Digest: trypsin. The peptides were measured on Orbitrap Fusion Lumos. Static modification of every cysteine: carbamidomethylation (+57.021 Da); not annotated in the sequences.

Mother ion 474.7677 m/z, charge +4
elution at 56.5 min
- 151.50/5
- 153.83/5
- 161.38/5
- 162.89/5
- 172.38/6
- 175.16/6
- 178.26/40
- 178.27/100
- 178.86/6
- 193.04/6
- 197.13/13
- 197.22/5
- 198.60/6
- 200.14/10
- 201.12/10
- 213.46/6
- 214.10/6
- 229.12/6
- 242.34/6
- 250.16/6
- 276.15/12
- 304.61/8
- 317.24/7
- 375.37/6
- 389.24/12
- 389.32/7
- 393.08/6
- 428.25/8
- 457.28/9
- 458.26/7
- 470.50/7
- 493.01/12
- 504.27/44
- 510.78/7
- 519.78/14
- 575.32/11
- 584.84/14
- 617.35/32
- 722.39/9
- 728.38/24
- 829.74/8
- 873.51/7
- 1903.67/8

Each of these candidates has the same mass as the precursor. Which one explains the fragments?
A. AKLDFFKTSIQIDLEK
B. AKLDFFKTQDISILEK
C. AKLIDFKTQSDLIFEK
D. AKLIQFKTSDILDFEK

A fits best.

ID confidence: 99%
Annotation:
* 276.15 = y2
* 389.24 = y3
* 504.27 = y4
* 617.35 = y5
* 200.14 = b2
* 428.25 = b4
* 575.32 = b5
* 722.39 = b6
* 519.78 = b9++
* 728.38 = y6-NH3
* 510.78 = b9-H2O++